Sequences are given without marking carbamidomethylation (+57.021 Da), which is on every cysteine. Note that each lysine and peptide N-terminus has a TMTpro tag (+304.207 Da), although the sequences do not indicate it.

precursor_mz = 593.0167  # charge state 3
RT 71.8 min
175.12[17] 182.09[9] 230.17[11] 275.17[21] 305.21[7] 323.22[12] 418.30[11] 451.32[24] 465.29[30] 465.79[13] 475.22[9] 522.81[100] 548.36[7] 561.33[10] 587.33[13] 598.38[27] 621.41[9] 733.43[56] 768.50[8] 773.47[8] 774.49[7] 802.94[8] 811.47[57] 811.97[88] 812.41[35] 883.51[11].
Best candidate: LSLDDRVLSSLVR
Assignment confidence: 0.90
PTMs: only the fixed ones | Formula: C71[13C]7H138N20[15N]2O24 | Theoretical neutral mass: 1776.0430 Da | Intensity explained: 42% | Bonds covered: 6 of 12 | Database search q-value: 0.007 | Source protein: Ribonuclease P/MRP protein subunit POP5 (POP5, Q969H6) | Position in protein: 22-34 | Species: Homo sapiens | Precursor neutral mass: 1776.028 Da
Fragment assignments: y1 (175.12), cleaved tag (305.21), b1 (418.30), y8^2+ (465.29), y9^2+ (522.81), y5 (561.33), precursor-NH3^3+ (587.33), b4 (733.43), y7 (773.47)

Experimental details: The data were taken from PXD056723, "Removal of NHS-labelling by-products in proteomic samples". The study covers Homo sapiens and Bos taurus. Sample conditions: strain: Expi293; material: cell line tryptic peptides; treatment: Tris quench. enzyme=trypsin. Fragment spectra were generated by HCD and measured on Orbitrap Ascend.